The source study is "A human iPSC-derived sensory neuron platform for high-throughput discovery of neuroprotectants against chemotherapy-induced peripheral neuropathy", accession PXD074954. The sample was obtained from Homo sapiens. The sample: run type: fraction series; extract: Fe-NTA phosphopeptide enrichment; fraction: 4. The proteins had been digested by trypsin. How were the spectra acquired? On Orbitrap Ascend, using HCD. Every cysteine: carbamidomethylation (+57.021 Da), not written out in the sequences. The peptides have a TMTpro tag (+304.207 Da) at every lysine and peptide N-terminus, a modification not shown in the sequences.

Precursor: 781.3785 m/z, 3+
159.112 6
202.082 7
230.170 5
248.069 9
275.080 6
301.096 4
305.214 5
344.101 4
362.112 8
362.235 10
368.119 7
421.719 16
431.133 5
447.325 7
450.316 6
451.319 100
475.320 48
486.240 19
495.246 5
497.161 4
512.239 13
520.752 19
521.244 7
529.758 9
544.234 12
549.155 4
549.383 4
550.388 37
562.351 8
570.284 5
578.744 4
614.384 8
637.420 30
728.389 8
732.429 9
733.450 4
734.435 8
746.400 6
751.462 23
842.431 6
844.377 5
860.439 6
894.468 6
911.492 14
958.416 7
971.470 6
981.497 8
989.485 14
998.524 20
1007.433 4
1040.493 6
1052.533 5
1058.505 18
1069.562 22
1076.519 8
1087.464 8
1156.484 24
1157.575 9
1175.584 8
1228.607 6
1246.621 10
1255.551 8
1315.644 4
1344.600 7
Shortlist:
1. GISS[+79.9663]DNESVASCNSVK: 95%
Chemical formula: C80[13C]14H159N22[15N]4O38PS; Calculated mass: 2341.1118 Da; Mass error: +0.8 ppm; Share of listed intensity explained: 69%; Protein's organism: Homo sapiens; Measured neutral mass: 2341.114 Da; Order not fixed by the main ion series: S4-D5, S8-V9
Identified fragments:
202.082	internal NS
248.069	internal SC
275.080	internal CN
305.214	whole tag
344.101	internal SCN-H2O
362.112	internal SCN
362.235	b1
368.119	internal ISS[+79.9663]
447.325	a2
451.319	y1
475.320	b2
550.388	y2
562.351	b3
637.420	y3
733.450	y4-H2O
734.435	y4-NH3
746.400	b5-H3PO4
751.462	y4
844.377	b5
860.439	b6-H3PO4
894.468	y5-NH3
911.492	y5
958.416	b6
981.497	y6-NH3
989.485	b7-H3PO4
998.524	y6
1052.533	y7-NH3
1069.562	y7
1076.519	b8-H3PO4
1087.464	b7
1156.484	b8-H2O
1175.584	b9-H3PO4
1246.621	b10-H3PO4
1255.551	b9-H2O
1344.600	b10